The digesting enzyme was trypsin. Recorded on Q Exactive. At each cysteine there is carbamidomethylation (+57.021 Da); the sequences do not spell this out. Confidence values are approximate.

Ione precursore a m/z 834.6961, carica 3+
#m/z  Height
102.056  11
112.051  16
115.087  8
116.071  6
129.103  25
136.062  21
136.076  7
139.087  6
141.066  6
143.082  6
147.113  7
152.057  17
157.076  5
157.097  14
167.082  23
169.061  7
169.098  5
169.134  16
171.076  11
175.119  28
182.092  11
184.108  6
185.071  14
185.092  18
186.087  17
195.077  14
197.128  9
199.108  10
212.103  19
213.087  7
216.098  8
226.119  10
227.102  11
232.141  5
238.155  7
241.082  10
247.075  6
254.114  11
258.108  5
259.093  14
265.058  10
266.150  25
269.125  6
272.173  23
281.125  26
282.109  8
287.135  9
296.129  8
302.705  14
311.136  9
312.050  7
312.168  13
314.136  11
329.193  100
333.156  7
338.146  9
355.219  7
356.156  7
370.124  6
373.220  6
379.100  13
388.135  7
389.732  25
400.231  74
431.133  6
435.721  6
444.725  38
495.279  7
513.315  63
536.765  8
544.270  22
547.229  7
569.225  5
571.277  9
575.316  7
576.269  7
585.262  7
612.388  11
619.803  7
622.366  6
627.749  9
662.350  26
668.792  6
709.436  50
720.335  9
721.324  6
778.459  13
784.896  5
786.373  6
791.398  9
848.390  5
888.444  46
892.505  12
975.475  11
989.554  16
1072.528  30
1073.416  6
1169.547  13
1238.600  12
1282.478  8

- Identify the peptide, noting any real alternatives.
  * ANTSLDMASSTSPS(ph)PSPESTTTPR, near certain

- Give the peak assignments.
  y8 at 888.444; y8^2 at 444.725; y10 at 1072.528; y1 at 175.119; y6 at 662.350; y2 at 272.173; b2 at 186.087; y12-H3PO4 at 1238.600; imm. E at 102.056; y9 at 975.475; int. SPE at 314.136; y11-H3PO4^2 at 571.277; b3 at 287.135; y10^2 at 536.765; b2-NH3 at 169.061; y5 at 575.316; y12-H3PO4^2 at 619.803; b4-H2O at 356.156; y12^2 at 668.792; y8-H2O^2 at 435.721; b3-H2O at 269.125; y3 at 373.220

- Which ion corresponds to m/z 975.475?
  The ion observed at m/z 975.475 is y9. It represents the last 9 residues (SPESTTTPR), charge 1+.

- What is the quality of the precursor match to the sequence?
  Computed m/z 834.6949, giving +1.4 ppm error.

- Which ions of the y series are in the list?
  y1, y2, y3, y5, y6, y8, y9, y10 and y12.